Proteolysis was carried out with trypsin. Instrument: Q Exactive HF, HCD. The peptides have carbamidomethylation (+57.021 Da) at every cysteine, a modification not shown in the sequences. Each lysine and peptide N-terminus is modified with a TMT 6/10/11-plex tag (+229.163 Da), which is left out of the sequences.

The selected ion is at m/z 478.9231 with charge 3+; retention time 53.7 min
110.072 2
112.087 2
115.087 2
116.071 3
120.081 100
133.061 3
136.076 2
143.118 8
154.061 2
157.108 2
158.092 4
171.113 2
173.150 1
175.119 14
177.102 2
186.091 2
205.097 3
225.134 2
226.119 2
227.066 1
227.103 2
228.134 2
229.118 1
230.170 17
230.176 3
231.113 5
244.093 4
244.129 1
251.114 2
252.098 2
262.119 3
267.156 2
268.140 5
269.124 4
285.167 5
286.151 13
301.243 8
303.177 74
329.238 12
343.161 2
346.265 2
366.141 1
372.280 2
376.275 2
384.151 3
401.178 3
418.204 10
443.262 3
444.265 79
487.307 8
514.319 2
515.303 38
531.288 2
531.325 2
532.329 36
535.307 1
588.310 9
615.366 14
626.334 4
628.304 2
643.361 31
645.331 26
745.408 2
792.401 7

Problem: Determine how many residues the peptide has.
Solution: The peptide is 11 residues long.

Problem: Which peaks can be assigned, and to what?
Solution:
* 175.119 = y1
* 303.177 = y2
* 418.204 = y3
* 531.288 = y4
* 588.310 = y5
* 645.331 = y6
* 792.401 = y7
* 329.238 = b1
* 444.265 = b2
* 515.303 = b3
* 643.361 = b4
* 157.108 = y1-H2O
* 158.092 = y1-NH3
* 285.167 = y2-H2O
* 286.151 = y2-NH3
* 401.178 = y3-NH3
* 628.304 = y6-NH3
* 626.334 = b4-NH3
* 301.243 = a1
* 487.307 = a3
* 615.366 = a4
* 143.118 = GI-CO internal
* 171.113 = GI internal
* 177.102 = FG-CO internal
* 205.097 = FG internal
* 228.134 = GGI internal
* 229.118 = ID internal
* 244.093 = DQ internal
* 262.119 = FGG internal
* 343.161 = GGID internal
* 112.087 = imm. R-NH3
* 120.081 = imm. F
* 230.170 = whole tag

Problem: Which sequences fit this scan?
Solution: VDAQFGGIDQR
Est. probability: 99%